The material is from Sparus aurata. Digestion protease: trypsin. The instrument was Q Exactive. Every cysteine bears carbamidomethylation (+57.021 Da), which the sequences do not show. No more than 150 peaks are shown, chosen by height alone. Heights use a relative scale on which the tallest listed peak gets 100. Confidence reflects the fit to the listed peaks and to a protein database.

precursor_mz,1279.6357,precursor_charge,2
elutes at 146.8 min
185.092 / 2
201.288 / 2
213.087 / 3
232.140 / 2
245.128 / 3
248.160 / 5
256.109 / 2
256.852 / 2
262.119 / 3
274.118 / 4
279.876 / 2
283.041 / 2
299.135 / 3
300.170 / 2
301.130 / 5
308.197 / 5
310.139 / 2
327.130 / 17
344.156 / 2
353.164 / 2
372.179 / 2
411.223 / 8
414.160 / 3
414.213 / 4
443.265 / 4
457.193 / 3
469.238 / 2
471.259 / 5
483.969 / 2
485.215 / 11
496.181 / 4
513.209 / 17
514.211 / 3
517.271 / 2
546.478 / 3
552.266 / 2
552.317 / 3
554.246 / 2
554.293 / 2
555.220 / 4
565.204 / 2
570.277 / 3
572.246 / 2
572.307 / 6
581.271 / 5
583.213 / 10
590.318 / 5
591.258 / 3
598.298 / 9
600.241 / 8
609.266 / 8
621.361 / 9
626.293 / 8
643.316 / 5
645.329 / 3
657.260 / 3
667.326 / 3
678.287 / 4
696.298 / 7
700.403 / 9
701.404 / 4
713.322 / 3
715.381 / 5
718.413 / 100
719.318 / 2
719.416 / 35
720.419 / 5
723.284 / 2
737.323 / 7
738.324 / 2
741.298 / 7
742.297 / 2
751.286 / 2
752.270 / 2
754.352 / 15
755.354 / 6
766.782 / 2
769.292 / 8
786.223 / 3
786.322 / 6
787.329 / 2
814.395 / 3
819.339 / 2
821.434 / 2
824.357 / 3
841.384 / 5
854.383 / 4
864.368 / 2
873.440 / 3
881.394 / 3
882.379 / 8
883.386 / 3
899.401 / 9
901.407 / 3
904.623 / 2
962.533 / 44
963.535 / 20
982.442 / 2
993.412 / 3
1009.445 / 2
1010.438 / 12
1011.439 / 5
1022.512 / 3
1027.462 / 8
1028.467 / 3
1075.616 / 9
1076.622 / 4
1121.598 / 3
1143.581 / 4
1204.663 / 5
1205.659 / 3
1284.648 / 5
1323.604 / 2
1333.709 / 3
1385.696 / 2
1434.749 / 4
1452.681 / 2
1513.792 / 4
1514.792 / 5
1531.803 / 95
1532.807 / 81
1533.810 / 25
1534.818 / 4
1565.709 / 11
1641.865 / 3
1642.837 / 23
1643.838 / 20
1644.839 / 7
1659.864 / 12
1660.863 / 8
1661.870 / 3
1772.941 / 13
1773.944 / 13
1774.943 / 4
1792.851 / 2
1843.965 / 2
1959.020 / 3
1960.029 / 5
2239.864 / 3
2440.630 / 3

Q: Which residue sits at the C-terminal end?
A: The residue is lysine (K).

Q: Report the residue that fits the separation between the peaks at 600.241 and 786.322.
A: Spacing 186.081 -> tryptophan (W), residue mass 186.079.

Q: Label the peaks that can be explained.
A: 248.160 = y2 +TK | 411.223 = y3 +Y | 621.361 = y5 +PL | 718.413 = y6 +P | 962.533 = y8 +PF | 1075.616 = y9 +L | 1204.663 = y10 +E | 1333.709 = y11 +E | 1434.749 = y12 +T | 1531.803 = y13 +P | 1659.864 = y14 +Q | 1772.941 = y15 +L | 1959.020 = y16 +W | 274.118 = b2 +WS | 600.241 = b5 +PDN | 786.322 = b6 +W | 899.401 = b7 +L | 1027.462 = b8 +Q | 700.403 = y6-H2O | 1513.792 = y13-H2O | 1641.865 = y14-H2O | 1642.837 = y14-NH3 | 821.434 = y14-H2O^2+ | 256.109 = b2-H2O | 353.164 = b3-H2O | 583.213 = b5-NH3 | 769.292 = b6-NH3 | 881.394 = b7-H2O | 882.379 = b7-NH3 | 1009.445 = b8-H2O | 1010.438 = b8-NH3 | 572.246 = a5 | 185.092 = int. SP | 213.087 = int. PD | 245.128 = int. PF | 300.170 = int. WL | 301.130 = int. NW | 308.197 = int. PPL | 327.130 = int. PDN | 372.179 = int. EEL | 414.160 = int. SPDN | 414.213 = int. NWL | 457.193 = int. PTEE | 471.259 = int. PPLY | 513.209 = int. PDNW | 552.317 = int. PFPPL | 570.277 = int. PTEEL | 572.307 = int. PPLYT | 626.293 = int. PDNWL | 667.326 = int. PTEELP | 715.381 = int. PFPPLY | 754.352 = int. PDNWLQ | 514.211 = int. PDNW M+1 | 701.404 = y6-H2O M+1 | 719.416 = y6 M+1 | 720.419 = y6 M+2 | 755.354 = int. PDNWLQ M+1 | 787.329 = b6 M+1 | 883.386 = b7-NH3 M+1 | 963.535 = y8 M+1 | 1011.439 = b8-NH3 M+1 | 1028.467 = b8 M+1 | 1076.622 = y9 M+1 | 1205.659 = y10 M+1 | 1514.792 = y13-H2O M+1 | 1532.807 = y13 M+1 | 1533.810 = y13 M+2 | 1534.818 = y13 M+3 | 1643.838 = y14-NH3 M+1 | 1644.839 = y14-NH3 M+2 | 1660.863 = y14 M+1 | 1661.870 = y14 M+2 | 1773.944 = y15 M+1 | 1774.943 = y15 M+2 | 1960.029 = y16 M+1

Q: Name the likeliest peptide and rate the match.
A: WSPDNWLQPTEELPFPPLYTK (firm, 99%)

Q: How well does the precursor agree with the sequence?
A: Expected m/z 1279.6337; deviation +1.5 ppm.

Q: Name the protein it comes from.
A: Phytanoyl-CoA dioxygenase domain-containing protein 1 (PHYHD1, A0A671W6S3), residues 282 to 302.